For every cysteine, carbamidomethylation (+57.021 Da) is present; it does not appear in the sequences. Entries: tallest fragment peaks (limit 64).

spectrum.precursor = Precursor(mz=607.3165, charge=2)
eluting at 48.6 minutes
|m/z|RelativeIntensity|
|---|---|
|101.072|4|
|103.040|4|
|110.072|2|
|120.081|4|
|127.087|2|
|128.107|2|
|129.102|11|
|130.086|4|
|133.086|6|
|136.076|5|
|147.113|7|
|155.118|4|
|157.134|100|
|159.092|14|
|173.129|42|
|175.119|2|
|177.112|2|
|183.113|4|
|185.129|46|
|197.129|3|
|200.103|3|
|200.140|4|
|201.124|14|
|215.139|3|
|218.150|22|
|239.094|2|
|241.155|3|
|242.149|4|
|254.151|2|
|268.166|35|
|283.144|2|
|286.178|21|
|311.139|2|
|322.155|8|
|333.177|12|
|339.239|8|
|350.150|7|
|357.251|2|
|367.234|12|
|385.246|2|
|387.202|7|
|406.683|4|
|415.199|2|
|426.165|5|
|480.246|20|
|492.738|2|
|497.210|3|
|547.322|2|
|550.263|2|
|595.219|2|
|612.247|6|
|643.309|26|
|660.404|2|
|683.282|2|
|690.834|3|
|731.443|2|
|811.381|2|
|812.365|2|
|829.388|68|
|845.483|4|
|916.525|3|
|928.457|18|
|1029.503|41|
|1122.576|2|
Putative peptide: AITVWYFDAK (confidence 0.99)
Formula: C60H84N12O15 | From protein: Prolyl hydroxylase EGLN2 (EGLN2, Q96KS0) | Protein's organism: Homo sapiens | Neutral mass: 1212.618 Da | Order not fixed by the main ion series: A1-I2
Assigned peaks:
ion	m/z
y1	147.113
y2	218.150
y3	333.177
y4	480.246
y5	643.309
y5^2	322.155
y6	829.388
y6^2	415.199
y7	928.457
y8	1029.503
b2	185.129
b3	286.178
b4	385.246
y1-H2O	129.102
y1-NH3	130.086
y2-H2O	200.140
y2-NH3	201.124
y6-H2O	811.381
y6-NH3	812.365
y6-NH3^2	406.683
b3-H2O	268.166
b4-H2O	367.234
a2	157.134
a4	357.251
internal IT-H2O	197.129
internal IT	215.139
internal YF-CO	283.144
internal YF	311.139
internal WY	350.150
internal TVW	387.202
internal YFD	426.165
internal TVWY	550.263
internal WYFD	612.247
imm. F	120.081
imm. Y	136.076
imm. W	159.092

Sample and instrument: Source organism: Homo sapiens. Experimental condition: strain: HEK293T; medium: DMEM with 10% fetal calf serum and 2 mM glutamine; method: Q Exactive, HCD, label-free. Ion dissociation was performed by HCD.